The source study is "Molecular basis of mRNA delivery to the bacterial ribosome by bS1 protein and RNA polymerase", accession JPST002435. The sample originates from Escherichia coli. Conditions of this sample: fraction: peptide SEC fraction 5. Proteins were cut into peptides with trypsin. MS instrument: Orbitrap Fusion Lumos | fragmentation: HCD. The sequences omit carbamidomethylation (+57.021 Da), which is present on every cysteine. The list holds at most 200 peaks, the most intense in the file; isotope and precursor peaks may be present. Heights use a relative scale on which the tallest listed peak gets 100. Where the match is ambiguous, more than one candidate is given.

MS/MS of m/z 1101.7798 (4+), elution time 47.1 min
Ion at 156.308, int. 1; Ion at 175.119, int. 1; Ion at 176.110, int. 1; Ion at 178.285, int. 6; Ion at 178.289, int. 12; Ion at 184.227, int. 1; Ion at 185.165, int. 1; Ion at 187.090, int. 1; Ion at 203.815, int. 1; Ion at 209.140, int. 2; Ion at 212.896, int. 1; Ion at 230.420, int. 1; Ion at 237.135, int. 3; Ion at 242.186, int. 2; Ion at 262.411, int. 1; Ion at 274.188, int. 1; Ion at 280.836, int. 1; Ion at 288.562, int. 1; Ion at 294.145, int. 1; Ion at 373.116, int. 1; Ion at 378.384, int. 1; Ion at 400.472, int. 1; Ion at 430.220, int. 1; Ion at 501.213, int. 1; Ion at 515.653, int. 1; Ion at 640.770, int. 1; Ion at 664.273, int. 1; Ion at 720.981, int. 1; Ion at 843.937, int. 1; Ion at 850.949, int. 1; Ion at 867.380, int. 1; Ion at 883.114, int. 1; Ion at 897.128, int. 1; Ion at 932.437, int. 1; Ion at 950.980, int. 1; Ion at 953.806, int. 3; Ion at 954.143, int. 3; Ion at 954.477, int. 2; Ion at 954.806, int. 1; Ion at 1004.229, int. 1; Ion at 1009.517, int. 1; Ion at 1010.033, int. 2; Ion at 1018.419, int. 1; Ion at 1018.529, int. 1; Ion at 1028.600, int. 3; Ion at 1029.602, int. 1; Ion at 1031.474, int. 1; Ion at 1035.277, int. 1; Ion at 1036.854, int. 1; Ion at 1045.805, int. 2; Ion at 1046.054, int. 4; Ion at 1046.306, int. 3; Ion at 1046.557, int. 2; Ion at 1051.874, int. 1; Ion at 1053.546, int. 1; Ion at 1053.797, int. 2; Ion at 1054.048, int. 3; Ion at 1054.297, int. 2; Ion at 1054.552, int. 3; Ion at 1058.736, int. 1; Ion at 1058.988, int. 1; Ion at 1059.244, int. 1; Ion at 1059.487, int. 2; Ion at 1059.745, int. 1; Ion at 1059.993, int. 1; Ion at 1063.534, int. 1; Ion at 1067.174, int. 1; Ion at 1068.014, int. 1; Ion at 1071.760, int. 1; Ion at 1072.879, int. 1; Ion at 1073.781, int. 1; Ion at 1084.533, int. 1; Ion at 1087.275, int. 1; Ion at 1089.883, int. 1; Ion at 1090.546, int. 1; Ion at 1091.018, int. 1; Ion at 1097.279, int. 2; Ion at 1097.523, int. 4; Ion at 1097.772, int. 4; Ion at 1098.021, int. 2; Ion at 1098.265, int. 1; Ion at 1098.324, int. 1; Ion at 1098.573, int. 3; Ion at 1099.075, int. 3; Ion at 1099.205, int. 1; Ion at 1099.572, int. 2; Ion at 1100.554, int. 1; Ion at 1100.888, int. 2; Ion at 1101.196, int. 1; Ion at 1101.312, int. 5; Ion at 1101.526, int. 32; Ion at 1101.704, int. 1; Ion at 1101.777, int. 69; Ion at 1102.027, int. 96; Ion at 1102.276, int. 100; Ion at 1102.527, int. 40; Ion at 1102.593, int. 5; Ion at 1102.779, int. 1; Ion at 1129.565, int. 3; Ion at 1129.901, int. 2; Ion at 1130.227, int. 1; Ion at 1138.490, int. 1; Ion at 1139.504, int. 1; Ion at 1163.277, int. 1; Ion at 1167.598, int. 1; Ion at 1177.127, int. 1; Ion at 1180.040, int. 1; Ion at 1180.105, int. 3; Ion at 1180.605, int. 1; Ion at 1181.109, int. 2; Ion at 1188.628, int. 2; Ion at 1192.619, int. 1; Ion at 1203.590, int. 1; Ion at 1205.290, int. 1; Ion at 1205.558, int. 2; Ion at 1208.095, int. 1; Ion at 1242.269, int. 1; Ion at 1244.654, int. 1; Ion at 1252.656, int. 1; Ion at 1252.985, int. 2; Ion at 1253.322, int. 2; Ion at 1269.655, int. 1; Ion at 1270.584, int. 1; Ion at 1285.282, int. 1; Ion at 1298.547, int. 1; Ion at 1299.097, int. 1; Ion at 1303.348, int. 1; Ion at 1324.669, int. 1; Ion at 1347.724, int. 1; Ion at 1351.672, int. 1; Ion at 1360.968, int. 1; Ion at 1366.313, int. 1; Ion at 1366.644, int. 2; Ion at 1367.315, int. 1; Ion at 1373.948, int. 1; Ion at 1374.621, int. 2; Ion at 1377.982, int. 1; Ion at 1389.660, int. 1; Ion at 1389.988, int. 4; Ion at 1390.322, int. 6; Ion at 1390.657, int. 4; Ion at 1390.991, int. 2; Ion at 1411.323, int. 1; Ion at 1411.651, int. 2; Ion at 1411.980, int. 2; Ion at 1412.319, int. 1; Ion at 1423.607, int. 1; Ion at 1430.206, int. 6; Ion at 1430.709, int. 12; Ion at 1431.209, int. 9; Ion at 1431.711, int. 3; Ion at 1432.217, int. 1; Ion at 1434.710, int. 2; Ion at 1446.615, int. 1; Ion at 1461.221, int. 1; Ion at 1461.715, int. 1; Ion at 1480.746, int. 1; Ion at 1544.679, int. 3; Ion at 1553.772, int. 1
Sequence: HVANMENANSTEFVPDCKYPVVALITEWRDENGNVEVR picked at isotope +1
Confidence: less likely
Precursor neutral mass: 4403.090 Da (M+1 peak)
Identified fragments: 175.12 y1, 209.14 a2, 237.14 b2, 274.19 y2, 640.77 b12-H2O^2+, 867.38 b8, 883.11 y22^3+, 950.98 y16^2+, 953.81 y24^3+, 954.14 y24^3+ iso1, 954.48 y24^3+ iso2, 954.81 y24^3+ iso3, 1031.47 y9, 1097.28 precursor-NH3^4+, 1097.52 precursor-NH3^4+ iso1, 1097.77 precursor-NH3^4+ iso2, 1098.02 precursor-NH3^4+ iso3, 1098.57 y19^2+, 1099.08 y19^2+ iso1, 1099.57 y19^2+ iso2, 1101.53 precursor^4+, 1101.78 precursor^4+ iso1, 1102.03 precursor^4+ iso2, 1102.28 precursor^4+ iso3, 1180.11 y20^2+, 1180.61 y20^2+ iso1, 1181.11 y20^2+ iso2, 1298.55 b12, 1389.66 y36^3+, 1389.99 y36^3+ iso1, 1390.32 y36^3+ iso2, 1390.66 y36^3+ iso3, 1430.21 y24^2+, 1430.71 y24^2+ iso1, 1431.21 y24^2+ iso2, 1431.71 y24^2+ iso3, 1544.68 b14